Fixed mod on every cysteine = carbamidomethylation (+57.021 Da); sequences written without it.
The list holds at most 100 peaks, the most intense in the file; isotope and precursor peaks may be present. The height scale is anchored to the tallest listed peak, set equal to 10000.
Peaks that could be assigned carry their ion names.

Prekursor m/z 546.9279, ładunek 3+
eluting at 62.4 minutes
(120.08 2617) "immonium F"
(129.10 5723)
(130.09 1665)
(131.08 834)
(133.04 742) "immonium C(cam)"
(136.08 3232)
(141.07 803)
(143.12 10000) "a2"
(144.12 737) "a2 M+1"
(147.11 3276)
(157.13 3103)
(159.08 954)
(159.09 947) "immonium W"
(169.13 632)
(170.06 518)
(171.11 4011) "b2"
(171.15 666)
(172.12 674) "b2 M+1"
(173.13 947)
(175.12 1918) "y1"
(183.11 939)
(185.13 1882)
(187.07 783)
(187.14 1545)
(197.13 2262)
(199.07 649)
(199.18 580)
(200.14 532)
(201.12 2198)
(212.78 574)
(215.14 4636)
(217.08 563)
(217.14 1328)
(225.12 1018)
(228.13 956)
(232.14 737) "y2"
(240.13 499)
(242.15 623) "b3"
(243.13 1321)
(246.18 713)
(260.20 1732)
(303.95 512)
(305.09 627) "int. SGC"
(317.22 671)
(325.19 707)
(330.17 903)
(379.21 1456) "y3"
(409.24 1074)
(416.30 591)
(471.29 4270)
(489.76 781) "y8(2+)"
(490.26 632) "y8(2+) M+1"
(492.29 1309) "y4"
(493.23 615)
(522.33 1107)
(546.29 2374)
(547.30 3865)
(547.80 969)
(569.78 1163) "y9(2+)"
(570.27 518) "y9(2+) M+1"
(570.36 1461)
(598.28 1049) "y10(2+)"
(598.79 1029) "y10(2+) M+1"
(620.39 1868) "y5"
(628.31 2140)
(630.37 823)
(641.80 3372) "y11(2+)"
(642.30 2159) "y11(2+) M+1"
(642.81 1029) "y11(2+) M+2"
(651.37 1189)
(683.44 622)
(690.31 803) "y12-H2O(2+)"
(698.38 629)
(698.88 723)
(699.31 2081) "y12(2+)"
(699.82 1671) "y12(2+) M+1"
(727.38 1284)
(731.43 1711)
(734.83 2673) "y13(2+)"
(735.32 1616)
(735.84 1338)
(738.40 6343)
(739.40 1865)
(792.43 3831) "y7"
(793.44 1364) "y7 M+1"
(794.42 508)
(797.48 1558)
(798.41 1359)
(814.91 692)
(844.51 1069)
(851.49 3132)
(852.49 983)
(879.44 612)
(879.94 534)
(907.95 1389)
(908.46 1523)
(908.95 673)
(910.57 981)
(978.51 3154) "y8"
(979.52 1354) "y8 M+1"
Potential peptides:
- GLADSGCWGDKLFGR | 0.99
Chemical formula: C71H107N21O22S | Monoisotopic mass: 1637.7620 Da | Bond coverage: 12 of 14 | Source protein: Alpha-protein kinase 3 (Alpk3, Q924C5) | Location: 1368-1382 | Organism: Mus musculus | Stretches of unproven order: G1-L2, G9-D10
Another precursor seems to contribute: ELLSELYVK, 2+, precursor 547.31. Ions: 147.11 -> y1, 243.13 -> b2, 246.18 -> y2, 409.24 -> y3, 522.33 -> y4, 651.37 -> y5, 738.40 -> y6, 851.49 -> y7

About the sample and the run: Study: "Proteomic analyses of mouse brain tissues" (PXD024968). The biological material was derived from Mus musculus. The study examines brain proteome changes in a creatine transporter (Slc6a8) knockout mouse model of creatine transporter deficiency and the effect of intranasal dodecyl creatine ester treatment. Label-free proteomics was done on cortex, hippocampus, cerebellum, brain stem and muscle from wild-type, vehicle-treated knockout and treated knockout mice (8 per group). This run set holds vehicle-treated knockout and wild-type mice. Tissue proteins run briefly into an SDS-PAGE gel, single band excised, trypsin digested; label-free shotgun LC-MS/MS on a Q Exactive HF; Mascot search against mouse SwissProt. Peptides were generated by digestion with trypsin. The measurements used Q Exactive HF as the mass spectrometer and HCD for fragmentation.